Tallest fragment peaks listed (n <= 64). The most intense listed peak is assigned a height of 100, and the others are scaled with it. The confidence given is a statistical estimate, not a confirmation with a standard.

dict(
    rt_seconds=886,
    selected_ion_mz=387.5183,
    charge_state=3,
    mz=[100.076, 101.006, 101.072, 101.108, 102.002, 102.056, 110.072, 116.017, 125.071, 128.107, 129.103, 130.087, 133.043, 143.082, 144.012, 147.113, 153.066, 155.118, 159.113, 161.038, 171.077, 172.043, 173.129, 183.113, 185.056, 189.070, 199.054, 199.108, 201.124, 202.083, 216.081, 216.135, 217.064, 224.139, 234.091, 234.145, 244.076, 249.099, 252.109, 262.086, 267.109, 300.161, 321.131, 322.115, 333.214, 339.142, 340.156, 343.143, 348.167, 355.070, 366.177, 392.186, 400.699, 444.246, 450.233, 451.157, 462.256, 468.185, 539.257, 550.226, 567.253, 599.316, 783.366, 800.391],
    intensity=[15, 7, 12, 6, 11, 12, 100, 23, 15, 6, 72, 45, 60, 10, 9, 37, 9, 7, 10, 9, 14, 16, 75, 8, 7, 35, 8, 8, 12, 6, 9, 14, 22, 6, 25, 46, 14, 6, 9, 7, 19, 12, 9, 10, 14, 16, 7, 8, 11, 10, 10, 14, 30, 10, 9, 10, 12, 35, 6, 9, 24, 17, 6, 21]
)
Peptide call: C(cam)TVSNHEVSK - secure
PTMs: carbamidomethylation on C1 | Elemental formula: C46H77N15O18S | Monoisotopic mass: 1159.5292 Da | Share of listed intensity explained: 70% | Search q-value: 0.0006 | Peptide ends: one end was not made by the enzyme | Order taken from the database: C1-T2, S4-N5
Peak assignments: imm(H) at 110.072; TV-28 internal at 173.129; y1-18 at 129.103; a1 at 133.043; y2 at 234.145; y1-17 at 130.087; y1 at 147.113; SNHE internal at 468.185; y7^2+ at 400.699; a2 at 234.091; y7 at 800.391; HE internal at 267.109; y5 at 599.316; SNH internal at 339.142; y7-17^2+ at 392.186; y2-18 at 216.135; y3 at 333.214; b2-18 at 244.076; imm(E) at 102.056; y5^2+ at 300.161; TV internal at 201.124; y4 at 462.256; HEV-18 internal at 348.167; y4-18 at 444.246; HEV internal at 366.177; y8^2+ at 450.233; SNH-18 internal at 321.131; NH internal at 252.109; TV-18 internal at 183.113; b3-18 at 343.143; b2 at 262.086; HE-18 internal at 249.099; imm(K) at 101.108; y7-17 at 783.366; SN internal at 202.083

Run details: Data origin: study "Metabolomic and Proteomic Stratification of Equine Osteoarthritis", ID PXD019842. The sample derives from Equus caballus. The sample: material: synovial fluid; extract: native (no depletion). Enzyme: trypsin. Run on Q Exactive.